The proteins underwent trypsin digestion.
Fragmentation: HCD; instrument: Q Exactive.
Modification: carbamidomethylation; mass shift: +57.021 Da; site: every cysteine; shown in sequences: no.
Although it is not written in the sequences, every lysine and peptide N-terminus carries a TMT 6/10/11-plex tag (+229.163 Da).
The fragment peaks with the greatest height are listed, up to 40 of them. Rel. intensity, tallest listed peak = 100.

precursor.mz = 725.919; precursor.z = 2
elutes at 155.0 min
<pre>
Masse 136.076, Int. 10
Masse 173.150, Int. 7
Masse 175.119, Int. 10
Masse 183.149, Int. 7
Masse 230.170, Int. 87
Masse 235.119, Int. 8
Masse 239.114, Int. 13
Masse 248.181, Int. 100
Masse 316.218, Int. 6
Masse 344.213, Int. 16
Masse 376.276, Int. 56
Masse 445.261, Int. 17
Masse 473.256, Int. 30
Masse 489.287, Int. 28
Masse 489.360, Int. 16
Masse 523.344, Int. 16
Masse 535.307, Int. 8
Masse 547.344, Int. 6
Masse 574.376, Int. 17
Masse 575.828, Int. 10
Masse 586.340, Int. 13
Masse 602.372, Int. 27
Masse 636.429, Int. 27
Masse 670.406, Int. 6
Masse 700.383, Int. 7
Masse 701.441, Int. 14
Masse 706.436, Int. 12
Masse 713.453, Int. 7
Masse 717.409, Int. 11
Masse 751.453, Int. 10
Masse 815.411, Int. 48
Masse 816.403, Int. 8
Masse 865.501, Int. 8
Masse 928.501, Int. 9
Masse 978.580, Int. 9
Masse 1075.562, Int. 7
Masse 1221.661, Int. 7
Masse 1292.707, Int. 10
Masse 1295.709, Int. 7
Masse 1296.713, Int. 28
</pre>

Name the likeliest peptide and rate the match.
1. NELNDLFK	99%

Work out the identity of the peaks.
376.276 -> y1 +K; 523.344 -> y2 +F; 636.429 -> y3 +L; 751.453 -> y4 +D; 865.501 -> y5 +N; 978.580 -> y6 +L; 344.213 -> b1 +N; 473.256 -> b2 +E; 586.340 -> b3 +L; 700.383 -> b4 +N; 815.411 -> b5 +D; 928.501 -> b6 +L; 1075.562 -> b7 +F; 316.218 -> a1; 445.261 -> a2; 717.409 -> prec-NH3 2+; 230.170 -> intact tag

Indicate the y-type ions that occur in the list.
y1, y2, y3, y4, y5 and y6.

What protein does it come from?
Plastin-2 (LCP1, P13796), residues 32 to 39.

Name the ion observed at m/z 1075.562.
The identity of the m/z 1075.562 peak is b7: the first 7 residues (NELNDLF), charge 1+.